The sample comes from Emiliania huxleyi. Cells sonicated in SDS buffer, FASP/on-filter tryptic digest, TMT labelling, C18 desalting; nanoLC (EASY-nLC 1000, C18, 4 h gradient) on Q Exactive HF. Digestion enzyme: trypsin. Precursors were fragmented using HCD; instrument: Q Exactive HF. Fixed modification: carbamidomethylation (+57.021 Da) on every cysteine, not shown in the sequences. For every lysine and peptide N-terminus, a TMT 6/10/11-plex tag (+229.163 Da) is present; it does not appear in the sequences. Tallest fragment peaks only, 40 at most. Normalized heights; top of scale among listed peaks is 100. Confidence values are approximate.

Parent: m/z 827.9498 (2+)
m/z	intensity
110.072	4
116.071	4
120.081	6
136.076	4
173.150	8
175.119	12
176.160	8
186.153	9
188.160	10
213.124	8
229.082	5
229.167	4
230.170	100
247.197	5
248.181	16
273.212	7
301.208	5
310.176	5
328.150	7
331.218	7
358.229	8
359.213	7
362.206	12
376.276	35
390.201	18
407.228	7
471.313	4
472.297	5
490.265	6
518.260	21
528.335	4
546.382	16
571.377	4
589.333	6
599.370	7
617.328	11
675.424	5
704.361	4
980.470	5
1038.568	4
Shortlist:
  CQVSFEEGLK (confidence 99%)
Modified residues: only the fixed ones; Monoisotopic mass: 1653.8802 Da; Mass error: +2.9 ppm; Intensity explained: 59%; Cleavages seen: 7 of 9; Neutral mass: 1653.885 Da; Order not fixed by the main ion series: F5-E6, G8-L9
Fragment ions: {"y1": 376.276, "y3": 546.382, "y4": 675.424, "y7": 1038.568, "b1": 390.201, "b2": 518.260, "b3": 617.328, "b4": 704.361, "b6": 980.470, "a1": 362.206, "a2": 490.265, "a3": 589.333, "Imm-F": 120.081, "tag ion": 230.170}